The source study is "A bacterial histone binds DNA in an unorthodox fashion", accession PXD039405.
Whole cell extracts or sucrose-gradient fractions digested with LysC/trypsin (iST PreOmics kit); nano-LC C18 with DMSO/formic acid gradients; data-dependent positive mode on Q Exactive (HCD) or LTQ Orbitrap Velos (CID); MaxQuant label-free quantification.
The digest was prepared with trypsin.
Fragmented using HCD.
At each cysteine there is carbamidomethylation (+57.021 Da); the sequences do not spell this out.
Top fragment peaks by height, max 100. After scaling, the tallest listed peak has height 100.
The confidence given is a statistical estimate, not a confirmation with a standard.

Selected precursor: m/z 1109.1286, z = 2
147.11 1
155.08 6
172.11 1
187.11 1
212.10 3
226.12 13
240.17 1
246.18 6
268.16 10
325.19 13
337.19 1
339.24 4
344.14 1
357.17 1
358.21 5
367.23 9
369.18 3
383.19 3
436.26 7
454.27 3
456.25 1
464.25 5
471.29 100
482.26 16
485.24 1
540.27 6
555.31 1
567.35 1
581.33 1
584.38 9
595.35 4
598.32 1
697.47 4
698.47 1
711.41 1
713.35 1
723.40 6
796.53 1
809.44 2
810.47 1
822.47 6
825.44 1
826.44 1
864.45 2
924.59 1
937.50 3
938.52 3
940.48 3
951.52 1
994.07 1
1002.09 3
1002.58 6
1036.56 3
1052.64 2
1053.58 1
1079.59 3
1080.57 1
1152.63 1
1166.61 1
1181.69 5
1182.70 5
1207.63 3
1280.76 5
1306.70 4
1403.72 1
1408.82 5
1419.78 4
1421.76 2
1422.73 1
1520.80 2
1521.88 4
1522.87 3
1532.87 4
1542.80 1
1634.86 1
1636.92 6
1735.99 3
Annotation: 147.11 -> y1, 246.18 -> y2, 471.29 -> y4, 584.38 -> y5, 697.47 -> y6, 796.53 -> y7, 924.59 -> y8, 1052.64 -> y9, 1181.69 -> y10, 1280.76 -> y11, 1408.82 -> y12, 1521.88 -> y13, 1636.92 -> y14, 1735.99 -> y15, 1002.09 -> y18(2+), 369.18 -> b4, 482.26 -> b5, 581.33 -> b6, 809.44 -> b8, 937.50 -> b9, 1036.56 -> b10, 1520.80 -> b14, 454.27 -> y4-17, 567.35 -> y5-17, 464.25 -> b5-18, 1403.72 -> b13-18, 187.11 -> a2, 155.08 -> internal PG, 226.12 -> internal PQ, 268.16 -> internal PGL, 325.19 -> internal PQV, 357.17 -> internal DLQ, 367.23 -> internal VPGL, 456.25 -> internal VDLQ, 485.24 -> internal QVEQ, 595.35 -> internal PGLVDL, 1002.58 -> y18(2+)+i, 1182.70 -> y10+i
Candidate sequences:
- DVPGLVDLQVEQQVLIPQVK [firm]
Chemical formula: C100H169N25O31
Calculated monoisotopic mass: 2216.2416 Da
Precursor mass error: +0.5 ppm
Bonds covered: 16 of 19
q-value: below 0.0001
Protein match: CusA/CzcA family heavy metal efflux RND transporter (B9G79_08060, A0A1Z3N7U2)
Position in protein: 697-716
Observed mass: 2216.243 Da
Order not shown by the fragments: D1-V2, P3-G4, P17-Q18